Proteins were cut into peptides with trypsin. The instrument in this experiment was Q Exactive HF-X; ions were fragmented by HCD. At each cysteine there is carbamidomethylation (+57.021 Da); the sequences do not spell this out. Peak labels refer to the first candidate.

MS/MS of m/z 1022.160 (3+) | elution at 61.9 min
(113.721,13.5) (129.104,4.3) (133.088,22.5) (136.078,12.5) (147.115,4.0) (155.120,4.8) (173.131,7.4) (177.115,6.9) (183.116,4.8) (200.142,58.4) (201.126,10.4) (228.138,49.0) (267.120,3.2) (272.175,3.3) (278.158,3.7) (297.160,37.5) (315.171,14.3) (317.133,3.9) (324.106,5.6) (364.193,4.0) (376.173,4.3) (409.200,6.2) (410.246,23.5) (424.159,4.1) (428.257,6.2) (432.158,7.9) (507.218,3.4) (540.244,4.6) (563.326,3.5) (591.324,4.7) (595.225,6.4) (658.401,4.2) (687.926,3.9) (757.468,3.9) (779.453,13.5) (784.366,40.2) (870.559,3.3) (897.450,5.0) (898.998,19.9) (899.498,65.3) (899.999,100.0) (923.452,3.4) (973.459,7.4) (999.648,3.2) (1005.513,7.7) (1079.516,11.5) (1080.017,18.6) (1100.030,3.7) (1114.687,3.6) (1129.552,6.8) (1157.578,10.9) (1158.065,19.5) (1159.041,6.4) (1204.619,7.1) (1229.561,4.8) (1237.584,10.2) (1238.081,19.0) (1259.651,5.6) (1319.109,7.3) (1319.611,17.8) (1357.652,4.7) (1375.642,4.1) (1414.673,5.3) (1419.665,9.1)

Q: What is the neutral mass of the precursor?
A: 3063.458 Da, obtained as 3 × (m/z − 1.00728).

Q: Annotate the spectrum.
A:
147.115  y1+
278.158  y2+
409.200  y3+
540.244  y4+
784.366  y6+
897.450  y7+
1204.619  y10+
1079.516  y19++
1237.584  y22++
1319.109  y23++
1375.642  y24++
228.138  b2+
315.171  b3+
428.257  b4+
591.324  b5+
129.104  y1-H2O+
297.160  b3-H2O+
410.246  b4-H2O+
200.142  a2+
563.326  a5+
173.131  internal IS-CO
183.116  internal IS-H2O
201.126  internal IS
317.133  internal CGV
324.106  internal YC
364.193  internal SLY
376.173  internal PFM
432.158  internal CGVD
507.218  internal PFMM
136.078  Y immonium
1080.017  y19++ 13C
1238.081  y22++ 13C
1319.611  y23++ 13C

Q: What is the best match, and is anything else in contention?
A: {"NISLYCGVDPTGDSMHIGHLIPFMMMK": "99%"}

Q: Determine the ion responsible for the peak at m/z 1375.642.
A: The peak at m/z 1375.642 is assigned to y24++, which represents the last 24 residues (LYCGVDPTGDSMHIGHLIPFMMMK), charge 2+.

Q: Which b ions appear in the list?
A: b2, b3, b4 and b5.

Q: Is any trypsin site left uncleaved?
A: It has none.

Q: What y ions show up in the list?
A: y1, y2, y3, y4, y6, y7, y10, y19, y22, y23 and y24.